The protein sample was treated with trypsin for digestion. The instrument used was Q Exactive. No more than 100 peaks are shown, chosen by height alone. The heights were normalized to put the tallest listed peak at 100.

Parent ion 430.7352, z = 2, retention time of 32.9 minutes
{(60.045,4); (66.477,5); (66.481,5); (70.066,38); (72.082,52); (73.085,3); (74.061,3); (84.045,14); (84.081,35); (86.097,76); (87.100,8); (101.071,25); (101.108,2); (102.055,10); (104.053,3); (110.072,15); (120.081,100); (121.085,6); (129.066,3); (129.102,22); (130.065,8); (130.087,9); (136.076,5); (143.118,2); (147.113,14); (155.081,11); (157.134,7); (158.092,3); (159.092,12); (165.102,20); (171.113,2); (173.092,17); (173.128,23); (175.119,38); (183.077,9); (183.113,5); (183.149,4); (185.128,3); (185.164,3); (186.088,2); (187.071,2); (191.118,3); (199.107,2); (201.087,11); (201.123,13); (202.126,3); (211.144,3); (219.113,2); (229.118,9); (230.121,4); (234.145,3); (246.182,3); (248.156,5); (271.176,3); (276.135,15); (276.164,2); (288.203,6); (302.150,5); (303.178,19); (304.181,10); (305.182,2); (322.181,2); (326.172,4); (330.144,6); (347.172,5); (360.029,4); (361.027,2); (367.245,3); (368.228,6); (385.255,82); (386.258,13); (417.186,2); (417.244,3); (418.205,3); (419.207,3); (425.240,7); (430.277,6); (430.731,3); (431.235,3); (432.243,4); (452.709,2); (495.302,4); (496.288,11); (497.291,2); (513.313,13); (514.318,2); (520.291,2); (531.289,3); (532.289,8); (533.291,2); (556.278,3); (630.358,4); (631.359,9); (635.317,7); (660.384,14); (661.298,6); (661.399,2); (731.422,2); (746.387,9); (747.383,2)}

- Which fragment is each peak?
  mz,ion
175.12,y1 +R
288.20,y2 +L
385.26,y3 +P
513.31,y4 +Q
660.38,y5 +F
731.42,y6 +A
201.09,b2 +EA
158.09,y1-17
271.18,y2-17
367.25,y3-18
368.23,y3-17
495.30,y4-18
496.29,y4-17
322.18,y5-17^2
183.08,b2-18
330.14,b3-18
102.06,a1
173.09,a2
183.15,int(PL-28)
191.12,int(AF-28)
211.14,int(PL)
219.11,int(AF)
276.14,int(FQ)
347.17,int(AFQ)
70.07,imm. P
84.05,imm. E-18
86.10,imm. L/I
101.07,imm. Q
120.08,imm. F
87.10,imm. L/I 13C
121.09,imm. F 13C
386.26,y3 13C
497.29,y4-17 13C
514.32,y4 13C

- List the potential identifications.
  EAFQPLR
Estimated confidence: 99%
Other contenders: n/a

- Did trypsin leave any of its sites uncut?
  No, none.

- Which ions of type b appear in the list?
  b2.

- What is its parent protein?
  DUF1343 domain-containing protein (MXAN_4187, Q1D4R1), residues 323 to 329.

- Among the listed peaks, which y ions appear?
  y1, y2, y3, y4, y5 and y6.